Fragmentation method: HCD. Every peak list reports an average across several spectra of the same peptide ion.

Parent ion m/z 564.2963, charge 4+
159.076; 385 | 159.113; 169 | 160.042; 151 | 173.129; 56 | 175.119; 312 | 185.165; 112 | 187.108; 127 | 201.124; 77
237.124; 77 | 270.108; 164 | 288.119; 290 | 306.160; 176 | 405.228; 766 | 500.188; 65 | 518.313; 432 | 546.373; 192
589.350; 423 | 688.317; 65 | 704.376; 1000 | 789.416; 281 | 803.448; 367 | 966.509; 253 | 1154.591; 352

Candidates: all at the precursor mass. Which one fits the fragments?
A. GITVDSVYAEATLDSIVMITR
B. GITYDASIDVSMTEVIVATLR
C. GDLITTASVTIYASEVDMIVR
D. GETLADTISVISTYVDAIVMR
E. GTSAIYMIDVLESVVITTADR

Option D: GETLADTISVISTYVDAIVMR. Match counts for b and y ions: 1 for A, 1 for B, 2 for C, 11 for D and 2 for E.

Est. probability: 99%
Ion assignments: y6 (704.376), y3 (405.228), y4 (518.313), y5 (589.350), a2 (159.076), y7 (803.448), y10 (1154.591), y1 (175.119), b3 (288.119), y8 (966.509), y2 (306.160), internal SV-CO (159.113), b3-H2O (270.108), internal SV (187.108), internal IS (201.124), b7 (688.317), internal IS-CO (173.129)